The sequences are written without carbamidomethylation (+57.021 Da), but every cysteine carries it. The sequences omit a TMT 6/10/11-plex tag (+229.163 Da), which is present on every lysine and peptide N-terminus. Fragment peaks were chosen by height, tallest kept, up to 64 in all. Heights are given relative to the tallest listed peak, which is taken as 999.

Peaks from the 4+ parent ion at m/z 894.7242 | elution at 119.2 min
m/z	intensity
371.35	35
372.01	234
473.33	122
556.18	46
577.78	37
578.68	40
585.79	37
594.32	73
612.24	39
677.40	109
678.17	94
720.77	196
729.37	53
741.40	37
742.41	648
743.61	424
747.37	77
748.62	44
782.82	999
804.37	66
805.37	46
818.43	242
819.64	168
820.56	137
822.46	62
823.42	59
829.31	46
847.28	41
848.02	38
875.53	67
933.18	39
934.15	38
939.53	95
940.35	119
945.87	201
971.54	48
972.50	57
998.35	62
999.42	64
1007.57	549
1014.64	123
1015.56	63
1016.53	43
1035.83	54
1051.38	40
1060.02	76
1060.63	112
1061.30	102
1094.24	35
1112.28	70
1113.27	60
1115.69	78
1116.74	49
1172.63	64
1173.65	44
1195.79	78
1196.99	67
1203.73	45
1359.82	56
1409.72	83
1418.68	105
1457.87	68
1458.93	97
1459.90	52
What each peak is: 473.33: y2, 742.41: y5, 372.01: y5++, 677.40: y12++, 782.82: y14++, 1060.02: y21++, 747.37: b5, 818.43: b6, 1014.64: b8, 1115.69: b9, 1172.63: b10, 971.54: b19++, 1015.56: b8 M+1, 1116.74: b9 M+1, 1173.65: b10 M+1
Interpretation: EGVTMAPVTGPSTPSADGGAPLPSPSGSVPATPK (90%)
PTMs: only the fixed ones; Elemental formula: C150[13C]8H257N37[15N]2O52S; Theoretical neutral mass: 3574.8595 Da; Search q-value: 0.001; Source protein: Tubulin gamma chain (PAPYR_7514, A0ABQ8UFI4); Protein's organism: Paratrimastix pyriformis

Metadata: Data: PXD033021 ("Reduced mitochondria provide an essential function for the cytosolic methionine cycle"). The biological material was derived from Paratrimastix pyriformis. Sample conditions: material: cells; tmt channels: differential centrifugation subcellular fractions (LOPIT). Digestion enzyme: trypsin. Note that the data were acquired on Orbitrap Fusion with CID fragmentation. Fragment masses are of low resolution, good to about 0.5 m/z.